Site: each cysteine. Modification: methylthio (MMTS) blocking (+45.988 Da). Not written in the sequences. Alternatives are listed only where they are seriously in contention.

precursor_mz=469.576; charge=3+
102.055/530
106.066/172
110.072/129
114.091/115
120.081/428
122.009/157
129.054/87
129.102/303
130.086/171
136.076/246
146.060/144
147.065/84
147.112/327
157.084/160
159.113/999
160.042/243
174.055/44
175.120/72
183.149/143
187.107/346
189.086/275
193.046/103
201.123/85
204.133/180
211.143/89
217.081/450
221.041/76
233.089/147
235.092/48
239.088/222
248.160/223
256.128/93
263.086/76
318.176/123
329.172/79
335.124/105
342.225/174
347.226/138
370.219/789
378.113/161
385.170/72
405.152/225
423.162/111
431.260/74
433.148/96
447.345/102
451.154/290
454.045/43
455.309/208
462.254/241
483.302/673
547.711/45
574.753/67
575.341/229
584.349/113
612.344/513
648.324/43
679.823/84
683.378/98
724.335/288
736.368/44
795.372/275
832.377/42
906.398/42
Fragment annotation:
102.055	immonium E
129.102	y1-18
130.086	y1-17
147.112	y1
248.160	y2
342.225	a4
347.226	y3
370.219	b4
378.113	internal CLD
455.309	a5
462.254	y4
483.302	b5
575.341	y5
584.349	a6
612.344	b6
683.378	b7
724.335	y6
795.372	y7
832.377	b8
906.398	y8-18
Match: RAAALEACLDVTK
ID confidence: 99%
Elemental formula: C58H103N17O19S2 | Bond coverage: 9 of 12 | From protein: Nuclear speckle splicing regulatory protein 1 (NSRP1, Q9H0G5)

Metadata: Sampled organism(s): Homo sapiens. The proteins were cleaved with trypsin. MS/MS on Q Exactive, fragmentation by HCD.